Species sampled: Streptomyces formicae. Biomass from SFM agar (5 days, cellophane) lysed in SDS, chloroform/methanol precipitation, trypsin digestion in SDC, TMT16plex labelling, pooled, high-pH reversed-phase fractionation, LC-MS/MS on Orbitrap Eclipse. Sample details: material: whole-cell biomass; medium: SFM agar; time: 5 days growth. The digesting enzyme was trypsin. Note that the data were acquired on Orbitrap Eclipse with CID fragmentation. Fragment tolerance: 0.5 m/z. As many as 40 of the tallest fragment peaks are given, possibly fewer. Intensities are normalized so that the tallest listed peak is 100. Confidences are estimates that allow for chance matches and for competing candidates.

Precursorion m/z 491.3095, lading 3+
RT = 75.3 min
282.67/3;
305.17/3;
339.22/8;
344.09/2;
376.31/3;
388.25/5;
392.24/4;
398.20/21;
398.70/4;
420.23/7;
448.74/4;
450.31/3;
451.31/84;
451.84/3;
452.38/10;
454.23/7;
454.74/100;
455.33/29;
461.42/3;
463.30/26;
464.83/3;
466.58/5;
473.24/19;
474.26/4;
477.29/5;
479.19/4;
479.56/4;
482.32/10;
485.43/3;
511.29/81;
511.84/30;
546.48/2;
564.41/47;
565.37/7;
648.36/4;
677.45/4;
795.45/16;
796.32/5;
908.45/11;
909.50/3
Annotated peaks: 339.22 (y3^2), 376.31 (b1), 398.20 (b6^2), 451.31 (y1), 454.74 (b7^2), 511.29 (b8^2), 546.48 (y2-18), 564.41 (y2), 565.37 (y2 M+1), 648.36 (b5), 677.45 (y3), 795.45 (b6), 796.32 (b6 M+1), 908.45 (b7), 909.50 (b7 M+1)
Call: [TMTpro]-AGASGFLLK[TMTpro]
P(correct): 80%
Other possibilities: anything else 20%
Observed mass: 1470.907 Da